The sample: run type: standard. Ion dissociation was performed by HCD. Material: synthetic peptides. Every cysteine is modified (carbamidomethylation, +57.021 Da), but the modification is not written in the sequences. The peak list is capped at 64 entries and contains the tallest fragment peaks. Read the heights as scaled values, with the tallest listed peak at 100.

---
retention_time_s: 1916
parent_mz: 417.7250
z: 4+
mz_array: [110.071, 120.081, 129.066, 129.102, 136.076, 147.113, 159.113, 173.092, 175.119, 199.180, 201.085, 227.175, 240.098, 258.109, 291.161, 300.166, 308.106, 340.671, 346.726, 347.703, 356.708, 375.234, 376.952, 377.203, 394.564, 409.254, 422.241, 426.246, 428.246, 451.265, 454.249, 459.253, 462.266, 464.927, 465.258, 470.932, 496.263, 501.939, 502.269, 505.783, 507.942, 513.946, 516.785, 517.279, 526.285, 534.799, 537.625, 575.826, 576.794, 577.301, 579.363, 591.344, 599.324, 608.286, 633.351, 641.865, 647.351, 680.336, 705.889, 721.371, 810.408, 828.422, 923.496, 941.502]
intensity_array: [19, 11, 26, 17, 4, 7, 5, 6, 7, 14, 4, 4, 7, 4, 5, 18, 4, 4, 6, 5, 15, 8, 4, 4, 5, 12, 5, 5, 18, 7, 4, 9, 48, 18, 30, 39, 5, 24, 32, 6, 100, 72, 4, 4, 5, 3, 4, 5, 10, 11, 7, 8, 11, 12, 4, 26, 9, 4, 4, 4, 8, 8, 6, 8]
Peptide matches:
#1 GAEQTLRAELHSVTR (confidence 0.99)
PTMs: none
Molecular formula: C69H118N24O24
Bond coverage: 11 of 14
Precursor neutral mass: 1666.871 Da
Annotated peaks: imm H at 110.071, b2 at 129.066, AE-28 internal at 173.092, y1 at 175.119, AE internal at 201.085, b3-18 at 240.098, b3 at 258.109, y5-18(2+) at 291.161, y5(2+) at 300.166, y6-18(2+) at 347.703, y6(2+) at 356.708, y3 at 375.234, y10(3+) at 394.564, y11(3+) at 428.246, y4 at 462.266, y12(3+) at 470.932, y13(3+) at 513.946, b10-18(2+) at 526.285, y9(2+) at 534.799, y14(3+) at 537.625, y10(2+) at 591.344, y5 at 599.324, y11-17(2+) at 633.351, y11(2+) at 641.865, y12(2+) at 705.889, b8-17 at 810.408